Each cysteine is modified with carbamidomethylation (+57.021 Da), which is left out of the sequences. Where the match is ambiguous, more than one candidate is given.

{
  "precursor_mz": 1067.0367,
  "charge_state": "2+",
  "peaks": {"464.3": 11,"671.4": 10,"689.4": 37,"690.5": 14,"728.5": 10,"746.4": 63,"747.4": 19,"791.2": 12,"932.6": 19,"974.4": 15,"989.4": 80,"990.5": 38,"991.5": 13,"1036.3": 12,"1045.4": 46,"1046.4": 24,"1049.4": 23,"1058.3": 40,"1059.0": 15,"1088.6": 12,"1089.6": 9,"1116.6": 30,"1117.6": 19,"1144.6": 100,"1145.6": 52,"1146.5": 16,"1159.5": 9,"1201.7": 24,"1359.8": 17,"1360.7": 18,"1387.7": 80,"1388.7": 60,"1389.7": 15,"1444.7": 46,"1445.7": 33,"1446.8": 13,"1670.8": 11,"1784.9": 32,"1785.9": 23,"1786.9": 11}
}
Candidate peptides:
1. RVVLTSSCAAVGWGPGADTTK, very likely
PTMs: only the fixed ones
Chemical formula: C91H149N27O30S
Calculated monoisotopic mass: 2132.0684 Da
Labelled peaks:
464.3 y4
689.4 y7
690.5 y7 13C
746.4 y8
747.4 y8 13C
932.6 y9
974.4 b9
989.4 y10
990.5 y10 13C
1058.3 prec-H2O++
1059.0 prec-NH3++
1088.6 y11
1089.6 y11 13C
1116.6 a11
1144.6 b11
1145.6 b11 13C
1159.5 y12
1201.7 b12
1387.7 b13
1388.7 b13 13C
1444.7 b14
1445.7 b14 13C
1784.9 b18
1785.9 b18 13C

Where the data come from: The biological source of the sample is Magallana gigas. enzyme=trypsin. Fragment m/z values are accurate only to about 0.5.